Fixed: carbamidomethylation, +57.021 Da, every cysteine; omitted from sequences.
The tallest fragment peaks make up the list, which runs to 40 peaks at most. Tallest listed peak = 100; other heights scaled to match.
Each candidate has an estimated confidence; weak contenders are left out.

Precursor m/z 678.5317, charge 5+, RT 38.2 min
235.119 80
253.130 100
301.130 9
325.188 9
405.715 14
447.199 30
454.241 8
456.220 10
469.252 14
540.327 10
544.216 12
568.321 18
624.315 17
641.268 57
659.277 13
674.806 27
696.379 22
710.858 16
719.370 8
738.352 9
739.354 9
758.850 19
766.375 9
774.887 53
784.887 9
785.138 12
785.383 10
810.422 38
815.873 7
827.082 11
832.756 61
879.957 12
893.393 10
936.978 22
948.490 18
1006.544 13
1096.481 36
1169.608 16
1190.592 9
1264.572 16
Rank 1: RPAGSVQNPVYHNQPLNPAPSRDPHYQDPH (firm, 99%)
Mods: none | Formula: C148H218N48O45 | Monoisotopic mass: 3387.6246 Da | Error: -0.7 ppm | Intensity explained: 84% | Backbone bonds with an ion: 15 of 29 | Neutral mass: 3387.622 Da | Order taken from the database: R1-S5, H12-N13, P15-L16, P18-A19, P20-D23, P24-H25, Y26-D28, P29-H30
Marked peaks:
m/z 253.130: y2
m/z 235.119: y2-H2O
m/z 832.756: b23+++
m/z 641.268: y5-H2O
m/z 774.887: b14++
m/z 810.422: b8
m/z 447.199: y7++
m/z 674.806: y11++
m/z 936.978: b17++
m/z 696.379: b7
m/z 758.850: y13++
m/z 568.321: b6
m/z 624.315: int(PAPSRD)
m/z 1169.608: b11
m/z 710.858: b13++
m/z 405.715: b8++
m/z 469.252: b5
m/z 1006.544: b10
m/z 659.277: y5
m/z 544.216: int(HYQD)
m/z 879.957: b16++
m/z 456.220: int(PSRD)
m/z 540.327: a6
m/z 893.393: y7
m/z 739.354: int(PVYHNQ)
m/z 766.375: b14-NH3++
m/z 301.130: int(YH)
m/z 325.188: int(PLN)
m/z 454.241: b9++
m/z 815.873: y14++

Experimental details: Sample species: Homo sapiens. Recorded for this sample: material: cells; genotype: EGFR S1039A; extract: EGFR immunoprecipitate; method: AP-MS, Q Exactive. Ions fragmented via HCD.